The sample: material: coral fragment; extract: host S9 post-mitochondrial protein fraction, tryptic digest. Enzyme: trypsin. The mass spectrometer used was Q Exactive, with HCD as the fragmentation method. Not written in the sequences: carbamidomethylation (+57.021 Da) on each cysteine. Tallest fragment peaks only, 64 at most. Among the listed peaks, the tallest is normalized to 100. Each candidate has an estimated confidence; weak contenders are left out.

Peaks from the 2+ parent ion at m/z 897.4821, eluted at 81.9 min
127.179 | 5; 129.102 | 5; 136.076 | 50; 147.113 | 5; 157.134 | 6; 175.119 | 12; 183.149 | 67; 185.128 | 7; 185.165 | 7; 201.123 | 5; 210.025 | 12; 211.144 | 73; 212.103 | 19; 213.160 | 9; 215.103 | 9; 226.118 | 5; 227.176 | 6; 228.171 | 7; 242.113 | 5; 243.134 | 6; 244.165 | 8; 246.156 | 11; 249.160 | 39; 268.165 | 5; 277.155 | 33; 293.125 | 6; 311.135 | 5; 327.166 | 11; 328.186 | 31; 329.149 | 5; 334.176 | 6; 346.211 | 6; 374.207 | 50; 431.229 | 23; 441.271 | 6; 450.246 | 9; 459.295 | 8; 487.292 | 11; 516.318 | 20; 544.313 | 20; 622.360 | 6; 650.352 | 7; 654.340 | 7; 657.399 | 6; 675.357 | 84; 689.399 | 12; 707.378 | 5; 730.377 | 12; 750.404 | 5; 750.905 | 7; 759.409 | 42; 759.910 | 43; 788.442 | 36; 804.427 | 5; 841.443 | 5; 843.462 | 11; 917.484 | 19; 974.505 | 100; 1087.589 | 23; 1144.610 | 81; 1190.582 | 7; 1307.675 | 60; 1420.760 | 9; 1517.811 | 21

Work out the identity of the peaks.
y1: 175.12
y2: 246.16
y4: 450.25
y6: 675.36
y7: 788.44
y8: 917.48
y9: 974.51
y10: 1087.59
y11: 1144.61
y12: 1307.68
y12^2: 654.34
y13: 1420.76
y14: 1517.81
y14^2: 759.41
b2: 277.16
b3: 374.21
b4: 487.29
b5: 650.35
b6: 707.38
y14-H2O^2: 750.40
a2: 249.16
a3: 346.21
a4: 459.30
a5: 622.36
internal PL-CO: 183.15
internal PL: 211.14
internal PQ: 226.12
internal EL: 243.13
internal LYG: 334.18
internal PLYG: 431.23
internal PLYGL: 544.31
immonium Y: 136.08
y14-H2O^2 13C: 750.91
y14^2 13C: 759.91

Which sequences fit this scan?
  LYPLYGLGELPQGFAR, very strong